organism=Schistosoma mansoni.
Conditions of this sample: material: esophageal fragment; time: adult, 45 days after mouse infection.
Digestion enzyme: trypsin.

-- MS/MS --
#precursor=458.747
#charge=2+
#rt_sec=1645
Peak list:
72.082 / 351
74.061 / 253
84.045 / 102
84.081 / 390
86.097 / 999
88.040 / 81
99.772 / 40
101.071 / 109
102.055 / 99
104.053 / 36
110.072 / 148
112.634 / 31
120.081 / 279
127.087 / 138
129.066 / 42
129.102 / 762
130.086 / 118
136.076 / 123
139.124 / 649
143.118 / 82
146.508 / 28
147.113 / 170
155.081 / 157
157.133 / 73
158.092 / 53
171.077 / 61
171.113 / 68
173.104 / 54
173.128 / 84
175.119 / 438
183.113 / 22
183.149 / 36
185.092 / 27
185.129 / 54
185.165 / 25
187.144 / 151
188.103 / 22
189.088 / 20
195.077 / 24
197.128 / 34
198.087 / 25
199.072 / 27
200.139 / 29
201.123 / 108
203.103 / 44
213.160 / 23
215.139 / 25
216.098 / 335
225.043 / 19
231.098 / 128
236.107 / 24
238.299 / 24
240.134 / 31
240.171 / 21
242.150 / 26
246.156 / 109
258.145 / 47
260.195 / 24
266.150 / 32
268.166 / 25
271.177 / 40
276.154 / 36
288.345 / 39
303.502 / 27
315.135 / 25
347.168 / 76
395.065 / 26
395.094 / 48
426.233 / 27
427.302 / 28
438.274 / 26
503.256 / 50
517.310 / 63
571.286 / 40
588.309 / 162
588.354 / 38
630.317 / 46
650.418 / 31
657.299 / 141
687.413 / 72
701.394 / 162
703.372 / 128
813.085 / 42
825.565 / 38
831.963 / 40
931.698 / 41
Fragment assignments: y1 175.119, y3 347.168, y5 588.309, y6 701.394, b2 216.098, y1-17 158.092, y5-17 571.286, b2-18 198.087, b2-17 199.072, a1 74.061, a2 188.103, Imm-Q-17 84.045, Imm-L/I 86.097, Imm-D 88.040, Imm-Q 101.071
Sequence: TNIQIGDR, very likely
Mods: none
Theoretical neutral mass: 915.4774 Da
Cleavages seen: 4 of 7
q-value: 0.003
Protein match: PDZ domain-containing protein (A0A5K4F910)
Taxon: Schistosoma mansoni